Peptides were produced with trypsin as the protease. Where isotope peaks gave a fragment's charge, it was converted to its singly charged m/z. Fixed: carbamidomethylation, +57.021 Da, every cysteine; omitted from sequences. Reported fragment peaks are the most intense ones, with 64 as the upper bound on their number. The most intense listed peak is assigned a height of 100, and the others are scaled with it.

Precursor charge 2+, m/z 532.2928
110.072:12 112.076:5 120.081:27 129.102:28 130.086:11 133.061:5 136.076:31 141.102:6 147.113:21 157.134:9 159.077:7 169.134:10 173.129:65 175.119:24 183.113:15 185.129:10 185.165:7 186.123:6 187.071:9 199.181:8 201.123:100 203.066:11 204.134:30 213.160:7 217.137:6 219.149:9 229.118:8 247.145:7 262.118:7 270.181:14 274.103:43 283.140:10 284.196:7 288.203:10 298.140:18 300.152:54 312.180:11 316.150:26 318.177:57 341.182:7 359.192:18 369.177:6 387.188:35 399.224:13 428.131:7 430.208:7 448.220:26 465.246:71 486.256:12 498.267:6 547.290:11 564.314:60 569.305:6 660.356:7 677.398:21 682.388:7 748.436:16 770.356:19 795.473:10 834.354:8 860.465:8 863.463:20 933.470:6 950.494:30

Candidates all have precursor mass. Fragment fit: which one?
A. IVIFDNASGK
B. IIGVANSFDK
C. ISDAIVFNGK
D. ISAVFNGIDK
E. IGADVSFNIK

Candidate C, ISDAIVFNGK.

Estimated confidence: 99%
Peaks accounted for:
mz,ion
201.12,b2
465.25,y4
173.13,a2
564.31,y5
318.18,y3
274.10,int(SDA)
387.19,b4
204.13,y2
950.49,y9
129.10,y1-H2O
120.08,F immonium
448.22,y4-NH3
316.15,b3
147.11,y1
677.40,y6
863.46,y8
298.14,b3-H2O
359.19,a4
748.44,y7
183.11,b2-H2O
399.22,int(DAIV)
547.29,y5-NH3
203.07,int(SD)
130.09,y1-NH3
185.13,int(AI)
157.13,int(AI-CO)
219.15,int(VF-CO)
187.07,int(DA)
185.17,int(IV-CO)
159.08,int(DA-CO)
247.15,int(VF)
262.12,int(FN)
213.16,int(IV)
284.20,int(AIV)
369.18,b4-H2O
933.47,y9-NH3
186.12,y2-H2O